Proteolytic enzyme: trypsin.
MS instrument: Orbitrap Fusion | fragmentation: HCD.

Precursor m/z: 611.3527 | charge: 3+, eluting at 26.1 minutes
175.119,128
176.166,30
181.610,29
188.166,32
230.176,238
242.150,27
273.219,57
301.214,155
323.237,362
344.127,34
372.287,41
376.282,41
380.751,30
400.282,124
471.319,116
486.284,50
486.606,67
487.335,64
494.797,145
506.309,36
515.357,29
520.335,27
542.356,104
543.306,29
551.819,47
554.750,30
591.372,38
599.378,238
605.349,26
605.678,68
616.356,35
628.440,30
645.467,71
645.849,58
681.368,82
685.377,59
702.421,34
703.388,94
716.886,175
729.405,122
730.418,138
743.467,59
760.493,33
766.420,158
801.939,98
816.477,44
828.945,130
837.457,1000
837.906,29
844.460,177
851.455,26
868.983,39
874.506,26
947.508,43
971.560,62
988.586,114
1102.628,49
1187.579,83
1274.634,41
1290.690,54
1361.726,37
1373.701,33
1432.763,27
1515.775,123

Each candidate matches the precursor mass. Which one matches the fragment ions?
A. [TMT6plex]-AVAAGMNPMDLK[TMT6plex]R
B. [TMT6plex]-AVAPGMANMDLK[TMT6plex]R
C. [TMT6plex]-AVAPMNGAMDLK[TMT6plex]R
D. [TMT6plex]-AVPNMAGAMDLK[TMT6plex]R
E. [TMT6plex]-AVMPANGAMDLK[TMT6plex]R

A

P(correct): 0.99
Ions assigned:
- 175.119: y1
- 242.150: int. VAA
- 273.219: a1
- 301.214: b1
- 323.237: y3++
- 344.127: int. PMD
- 372.287: a2
- 380.751: y4++
- 400.282: b2
- 471.319: b3
- 486.284: y6-NH3++
- 494.797: y6++
- 515.357: y2-NH3
- 542.356: b4
- 543.306: y7-NH3++
- 551.819: y7++
- 599.378: b5
- 605.349: precursor-H2O+++
- 605.678: precursor-NH3+++
- 628.440: y3-NH3
- 645.467: y3
- 645.849: y9++
- 681.368: y10++
- 702.421: a6
- 716.886: y11++
- 730.418: b6
- 743.467: y4-NH3
- 760.493: y4
- 766.420: y12++
- 844.460: b7
- 874.506: y5-NH3
- 971.560: y6-NH3
- 988.586: y6
- 1102.628: y7
- 1187.579: b10
- 1290.690: y9
- 1361.726: y10
- 1432.763: y11